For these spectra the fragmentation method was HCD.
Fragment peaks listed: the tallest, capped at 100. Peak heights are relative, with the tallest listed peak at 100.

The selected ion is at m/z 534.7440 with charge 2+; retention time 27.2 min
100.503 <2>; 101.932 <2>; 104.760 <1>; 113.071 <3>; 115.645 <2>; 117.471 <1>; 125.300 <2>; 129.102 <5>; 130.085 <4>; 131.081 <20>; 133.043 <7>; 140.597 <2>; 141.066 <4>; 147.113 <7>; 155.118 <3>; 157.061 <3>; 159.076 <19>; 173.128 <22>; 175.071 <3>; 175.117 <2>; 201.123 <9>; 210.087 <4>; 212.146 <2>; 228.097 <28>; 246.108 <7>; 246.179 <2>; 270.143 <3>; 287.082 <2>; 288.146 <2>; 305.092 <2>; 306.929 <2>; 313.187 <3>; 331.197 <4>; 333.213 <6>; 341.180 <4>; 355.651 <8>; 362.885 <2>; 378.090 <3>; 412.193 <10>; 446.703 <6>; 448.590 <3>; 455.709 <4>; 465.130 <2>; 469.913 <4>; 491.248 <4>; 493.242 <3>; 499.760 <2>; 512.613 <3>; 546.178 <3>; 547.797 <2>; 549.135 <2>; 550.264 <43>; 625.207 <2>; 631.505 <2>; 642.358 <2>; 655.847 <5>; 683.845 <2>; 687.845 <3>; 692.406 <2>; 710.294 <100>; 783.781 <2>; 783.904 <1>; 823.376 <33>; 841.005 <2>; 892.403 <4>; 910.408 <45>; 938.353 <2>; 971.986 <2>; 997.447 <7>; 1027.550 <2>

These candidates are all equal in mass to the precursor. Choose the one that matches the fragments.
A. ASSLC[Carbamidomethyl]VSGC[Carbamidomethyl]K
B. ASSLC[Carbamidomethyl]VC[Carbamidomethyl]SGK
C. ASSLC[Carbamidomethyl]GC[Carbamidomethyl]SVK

Answer: C
Ion types: b and y; matched: 11 for A, 11 for B and 14 for C.

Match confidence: 99%
Interpreted peaks: 129.102 y1-18; 130.085 y1-17; 131.081 a2; 133.043 imm(C(cam)); 141.066 b2-18; 147.113 y1; 157.061 internal SS-18; 159.076 b2; 173.128 internal SL-28; 175.071 internal SS; 201.123 internal SL; 228.097 b3-18; 246.108 b3; 246.179 y2; 287.082 internal GC[Carbamidomethyl]S-18; 305.092 internal GC[Carbamidomethyl]S; 333.213 y3; 341.180 b4-18; 355.651 y6(2+); 378.090 internal C[Carbamidomethyl]GC[Carbamidomethyl]; 412.193 y7(2+); 446.703 y8-18(2+); 455.709 y8(2+); 493.242 y4; 550.264 y5; 710.294 y6; 823.376 y7; 892.403 y8-18; 910.408 y8; 997.447 y9